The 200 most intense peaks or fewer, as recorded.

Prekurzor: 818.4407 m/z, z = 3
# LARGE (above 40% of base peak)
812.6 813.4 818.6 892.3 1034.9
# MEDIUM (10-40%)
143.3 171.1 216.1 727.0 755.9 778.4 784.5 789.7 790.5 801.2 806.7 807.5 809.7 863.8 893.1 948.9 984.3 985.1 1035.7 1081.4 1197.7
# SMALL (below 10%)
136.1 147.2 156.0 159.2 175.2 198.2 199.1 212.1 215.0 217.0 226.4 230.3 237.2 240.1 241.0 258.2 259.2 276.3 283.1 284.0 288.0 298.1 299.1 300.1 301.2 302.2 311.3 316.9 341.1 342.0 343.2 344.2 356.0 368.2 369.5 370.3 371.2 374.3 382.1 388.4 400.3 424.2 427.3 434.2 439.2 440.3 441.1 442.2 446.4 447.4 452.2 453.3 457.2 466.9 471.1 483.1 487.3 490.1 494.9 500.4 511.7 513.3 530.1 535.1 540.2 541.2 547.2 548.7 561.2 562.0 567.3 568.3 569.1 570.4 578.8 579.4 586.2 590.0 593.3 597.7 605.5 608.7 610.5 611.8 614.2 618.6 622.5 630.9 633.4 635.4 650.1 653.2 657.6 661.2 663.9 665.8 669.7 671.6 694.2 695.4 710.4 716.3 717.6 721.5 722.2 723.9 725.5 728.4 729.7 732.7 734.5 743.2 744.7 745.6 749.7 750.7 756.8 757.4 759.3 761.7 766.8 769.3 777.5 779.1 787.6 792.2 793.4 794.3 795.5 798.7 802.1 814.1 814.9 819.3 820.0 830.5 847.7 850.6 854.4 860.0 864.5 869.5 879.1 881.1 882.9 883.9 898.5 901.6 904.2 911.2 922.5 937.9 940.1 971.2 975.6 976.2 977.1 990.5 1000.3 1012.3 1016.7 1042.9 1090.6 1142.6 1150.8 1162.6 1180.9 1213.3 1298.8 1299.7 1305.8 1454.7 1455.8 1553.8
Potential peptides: {"GLSQTALGTAVGVTFQQVQKYEK": "very high"}
Mods: none
Elemental formula: C109H177N29O35
Cleavages seen: 15 of 22
Protein's organism: Methylorubrum extorquens
Observed mass: 2452.300 Da
Order not shown by the fragments: G1-L2, T9-A10, G12-V13, F15-Q16, Q17-Q19, Y21-E22
Assignments:
m/z 136.1: imm Y
m/z 143.3: a(2)
m/z 147.2: y(1)
m/z 171.1: b(2)
m/z 368.2: b(4)-18
m/z 439.2: y(3)
m/z 487.3: b(5)
m/z 541.2: b(6)-17
m/z 567.3: y(4)
m/z 650.1: y(10)(2+)
m/z 728.4: b(8)
m/z 732.7: y(20)(3+)
m/z 812.6: p-18(3+)
m/z 863.8: y(15)(2+)
m/z 892.3: y(16)(2+)
m/z 922.5: y(7)
m/z 948.9: y(17)(2+)
m/z 984.3: y(18)(2+)
m/z 1034.9: y(19)(2+)
m/z 1197.7: y(9)
m/z 1298.8: y(10)
m/z 1454.7: y(12)
m/z 1553.8: y(13)

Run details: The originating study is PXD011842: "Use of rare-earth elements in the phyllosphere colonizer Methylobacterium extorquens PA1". Origin (species): Methylorubrum extorquens PA1. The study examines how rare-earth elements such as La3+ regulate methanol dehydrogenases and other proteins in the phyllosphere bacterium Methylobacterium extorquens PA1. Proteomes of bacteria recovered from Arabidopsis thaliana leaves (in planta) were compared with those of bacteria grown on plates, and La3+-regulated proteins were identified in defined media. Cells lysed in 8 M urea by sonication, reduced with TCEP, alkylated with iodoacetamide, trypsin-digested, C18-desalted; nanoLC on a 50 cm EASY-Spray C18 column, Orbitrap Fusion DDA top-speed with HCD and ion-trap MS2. Recorded for this sample: strain: PA1; material: bacterial cells; setting: in planta (Arabidopsis thaliana phyllosphere). The protease here was trypsin. Tandem mass spectra were obtained on Orbitrap Fusion by means of HCD fragmentation. Fragment masses are of low resolution, good to about 0.5 m/z.